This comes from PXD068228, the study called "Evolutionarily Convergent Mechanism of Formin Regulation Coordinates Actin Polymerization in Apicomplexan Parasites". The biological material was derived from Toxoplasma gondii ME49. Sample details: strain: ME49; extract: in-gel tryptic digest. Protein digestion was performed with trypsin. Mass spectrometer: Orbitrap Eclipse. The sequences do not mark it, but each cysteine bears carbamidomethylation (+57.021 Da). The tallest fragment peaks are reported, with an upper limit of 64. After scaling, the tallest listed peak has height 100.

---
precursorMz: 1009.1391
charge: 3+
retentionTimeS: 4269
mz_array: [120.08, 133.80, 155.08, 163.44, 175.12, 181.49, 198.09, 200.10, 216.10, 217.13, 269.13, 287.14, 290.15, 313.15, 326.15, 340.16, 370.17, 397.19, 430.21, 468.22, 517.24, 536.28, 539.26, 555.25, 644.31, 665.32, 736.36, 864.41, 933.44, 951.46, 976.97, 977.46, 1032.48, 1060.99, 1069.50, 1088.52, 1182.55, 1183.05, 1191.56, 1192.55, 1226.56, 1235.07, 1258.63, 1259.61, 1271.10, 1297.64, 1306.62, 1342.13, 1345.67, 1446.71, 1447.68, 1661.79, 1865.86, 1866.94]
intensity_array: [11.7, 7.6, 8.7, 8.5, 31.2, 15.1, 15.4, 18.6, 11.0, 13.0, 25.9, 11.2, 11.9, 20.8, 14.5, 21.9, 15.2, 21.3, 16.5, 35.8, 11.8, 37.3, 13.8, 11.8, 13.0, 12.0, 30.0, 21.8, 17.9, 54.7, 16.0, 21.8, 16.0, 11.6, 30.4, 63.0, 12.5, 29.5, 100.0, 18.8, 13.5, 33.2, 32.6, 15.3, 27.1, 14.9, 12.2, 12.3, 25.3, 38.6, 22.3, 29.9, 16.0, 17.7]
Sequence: GAAGSAAASPFGQSGFSQTSGLHSQAEFVDR - confident, 98%
Modified residues: none | Elemental formula: C129H193N39O46 | Precursor mass error: -0.2 ppm | Backbone bonds with an ion: 18 of 30 | Source protein: Transcription elongation factor SPT6 (SPT6, S8ESH5)
Peak identities:
- y1, 175.12
- y2, 290.15
- y4, 536.28
- y5, 665.32
- y6, 736.36
- y7, 864.41
- y8, 951.46
- y9, 1088.52
- y11, 1258.63
- y12, 1345.67
- y13, 1446.71
- y15, 1661.79
- y17, 1865.86
- y17^2, 933.44
- y18^2, 976.97
- y20^2, 1069.50
- y22^2, 1191.56
- y23^2, 1235.07
- b3, 200.10
- b9, 644.31
- y19-17^2, 1032.48
- y20-17^2, 1060.99
- y22-18^2, 1182.55
- y22-17^2, 1183.05
- y23-17^2, 1226.56
- b5-18, 326.15
- b6-18, 397.19
- b7-18, 468.22
- b8-18, 539.26
- int(QS-18), 198.09
- int(QS), 216.10
- int(SQA-18), 269.13
- int(SQA), 287.14
- int(PFGQS), 517.24
- immonium F, 120.08